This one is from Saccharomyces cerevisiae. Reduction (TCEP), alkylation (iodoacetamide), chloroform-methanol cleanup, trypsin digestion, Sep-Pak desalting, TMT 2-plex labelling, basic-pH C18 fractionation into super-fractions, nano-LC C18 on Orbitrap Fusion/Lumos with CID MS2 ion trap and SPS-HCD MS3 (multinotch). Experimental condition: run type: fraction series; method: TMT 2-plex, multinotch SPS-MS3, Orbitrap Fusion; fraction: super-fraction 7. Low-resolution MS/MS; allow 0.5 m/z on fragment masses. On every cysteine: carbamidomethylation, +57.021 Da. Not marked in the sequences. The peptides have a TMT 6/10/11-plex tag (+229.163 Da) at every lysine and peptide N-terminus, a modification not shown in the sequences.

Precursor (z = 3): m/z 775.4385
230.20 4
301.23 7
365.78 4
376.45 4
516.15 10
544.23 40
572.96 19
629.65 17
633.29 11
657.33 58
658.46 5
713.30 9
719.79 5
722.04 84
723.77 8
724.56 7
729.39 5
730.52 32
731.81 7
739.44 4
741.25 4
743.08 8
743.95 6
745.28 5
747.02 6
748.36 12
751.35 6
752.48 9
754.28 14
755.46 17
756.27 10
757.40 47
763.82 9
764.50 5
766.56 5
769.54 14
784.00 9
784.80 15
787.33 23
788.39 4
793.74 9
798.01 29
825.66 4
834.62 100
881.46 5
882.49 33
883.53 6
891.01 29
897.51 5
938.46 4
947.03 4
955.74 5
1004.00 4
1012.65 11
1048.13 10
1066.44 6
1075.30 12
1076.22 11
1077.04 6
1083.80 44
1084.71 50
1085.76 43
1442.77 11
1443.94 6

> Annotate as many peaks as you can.
mz,ion
633.29,y3+ +PCK
730.52,y4+ +P
365.78,y4++
787.33,y5+ +G
572.96,y6++ +K
629.65,y7++ +N
1442.77,y9+ +PS
722.04,y9++
834.62,y11++ +PQ
891.01,y12++ +L
955.74,y13++ +E
1012.65,y14++ +N
301.23,b1+ +A
544.23,b3+ +NE
657.33,b4+ +L
754.28,b5+ +P
882.49,b6+ +Q
1066.44,b8+ +PS
798.01,b11++ +NKG
713.30,y4-NH3+
516.15,a3+
658.46,b4+ isotope
788.39,y5+ isotope
883.53,b6+ isotope
1443.94,y9+ isotope

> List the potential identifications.
ANELPQPSNKGPPCK, confident, 99%

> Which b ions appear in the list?
b1, b3, b4, b5, b6, b8 and b11.

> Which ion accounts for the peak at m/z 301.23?
The signal at m/z 301.23 corresponds to b1+, namely the first residue (A), charge 1+.

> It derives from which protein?
3-hydroxy-3-methylglutaryl-coenzyme A reductase 2 (HMG2, P12684), residues 1026 to 1040.

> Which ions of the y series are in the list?
y3, y4, y5, y6, y7, y9, y11, y12, y13 and y14.